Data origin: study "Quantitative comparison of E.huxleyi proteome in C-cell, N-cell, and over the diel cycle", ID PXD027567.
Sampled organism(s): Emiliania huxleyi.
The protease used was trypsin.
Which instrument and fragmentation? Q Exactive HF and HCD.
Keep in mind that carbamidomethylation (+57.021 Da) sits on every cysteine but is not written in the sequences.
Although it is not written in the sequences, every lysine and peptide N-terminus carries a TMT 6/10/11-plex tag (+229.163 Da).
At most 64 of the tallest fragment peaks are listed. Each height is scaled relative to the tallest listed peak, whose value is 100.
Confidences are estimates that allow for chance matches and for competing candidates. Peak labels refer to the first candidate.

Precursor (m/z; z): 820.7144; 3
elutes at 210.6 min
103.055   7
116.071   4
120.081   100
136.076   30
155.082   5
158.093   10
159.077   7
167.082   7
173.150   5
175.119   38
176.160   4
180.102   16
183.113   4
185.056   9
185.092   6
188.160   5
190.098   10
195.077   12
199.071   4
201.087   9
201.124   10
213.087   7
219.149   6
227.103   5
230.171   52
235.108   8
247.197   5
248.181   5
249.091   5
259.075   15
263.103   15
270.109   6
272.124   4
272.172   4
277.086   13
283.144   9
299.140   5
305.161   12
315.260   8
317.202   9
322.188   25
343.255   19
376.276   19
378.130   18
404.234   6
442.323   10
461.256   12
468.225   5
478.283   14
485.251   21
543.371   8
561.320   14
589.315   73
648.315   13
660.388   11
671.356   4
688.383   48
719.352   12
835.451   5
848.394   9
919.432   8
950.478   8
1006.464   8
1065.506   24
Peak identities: 175.119 (y1), 322.188 (y2), 485.251 (y3), 648.315 (y4), 719.352 (y5), 848.394 (y6), 919.432 (y7), 1006.464 (y8), 317.202 (b1), 404.234 (b2), 461.256 (b3), 589.315 (b4), 688.383 (b5), 835.451 (b6), 950.478 (b7), 1065.506 (b8), 158.093 (y1-NH3), 305.161 (y2-NH3), 468.225 (y3-NH3), 671.356 (b5-NH3), 561.320 (a4), 660.388 (a5), 159.077 (SA internal), 201.087 (AE internal), 235.108 (AY internal), 249.091 (M[Oxidation]E-CO internal), 259.075 (M[Oxidation]E-H2O internal), 263.103 (FD internal), 272.124 (AEA internal), 277.086 (M[Oxidation]E internal), 378.130 (FDD internal), 120.081 (immonium F), 136.076 (immonium Y), 230.171 (cleaved tag)
Candidate: SSGQVFDDIM[Oxidation]ESAEAYYFR
Confidence in the match: 99%
Modifications: oxidation on M10
Precursor mass error: +2.4 ppm
Explained intensity: 73%
Cleavages seen: 16 of 18
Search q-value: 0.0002
Protein's organism: Emiliania huxleyi
Residues the ladder does not order: I9-E11